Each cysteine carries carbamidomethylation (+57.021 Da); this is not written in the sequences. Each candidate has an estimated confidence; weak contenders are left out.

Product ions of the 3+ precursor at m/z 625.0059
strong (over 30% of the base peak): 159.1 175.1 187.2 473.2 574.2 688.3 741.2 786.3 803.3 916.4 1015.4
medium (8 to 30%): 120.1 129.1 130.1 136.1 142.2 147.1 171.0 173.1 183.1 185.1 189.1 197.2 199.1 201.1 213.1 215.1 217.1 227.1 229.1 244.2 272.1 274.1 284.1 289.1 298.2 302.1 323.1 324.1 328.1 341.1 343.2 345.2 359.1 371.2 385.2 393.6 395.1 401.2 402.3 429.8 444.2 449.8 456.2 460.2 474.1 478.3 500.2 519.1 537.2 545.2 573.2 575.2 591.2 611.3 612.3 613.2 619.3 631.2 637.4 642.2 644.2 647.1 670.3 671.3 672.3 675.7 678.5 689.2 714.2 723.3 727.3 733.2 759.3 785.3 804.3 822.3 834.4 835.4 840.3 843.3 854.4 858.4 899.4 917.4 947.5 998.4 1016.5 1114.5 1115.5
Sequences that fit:
  LTTAADSVVVLDNTALNR: 99%
PTMs: none
Molecular formula: C79H137N23O29
Intensity explained: 42%
Cleavages seen: 12 of 17
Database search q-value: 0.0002
From protein: Tubulin gamma-1 chain (gammaTub23C, P23257)
Protein positions: 195-212
Taxon: Drosophila melanogaster
Measured neutral mass: 1871.996 Da
Interpreted peaks: y1 = 175.1 | a2 = 187.2 | b2 = 215.1 | y2 = 289.1 | y3 = 402.3 | b9^2 = 429.8 | y4 = 473.2 | y4 isotope = 474.1 | b6 = 573.2 | y5 = 574.2 | y5 isotope = 575.2 | y6 = 688.3 | y6 isotope = 689.2 | b8-H2O = 741.2 | b8 = 759.3 | y7-NH3 = 786.3 | y7 = 803.3 | y7 isotope = 804.3 | b9 = 858.4 | y8 = 916.4 | y8 isotope = 917.4 | y9 = 1015.4 | y9 isotope = 1016.5 | y10 = 1114.5 | y10 isotope = 1115.5

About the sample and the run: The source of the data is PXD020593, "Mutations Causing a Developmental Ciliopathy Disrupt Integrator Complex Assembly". Species listed for the study: Drosophila melanogaster and Homo sapiens. Conditions of this sample: strain: S2. Protease: trypsin. The instrument used was Orbitrap Fusion. The fragment scans are low resolution (about ±0.5 m/z).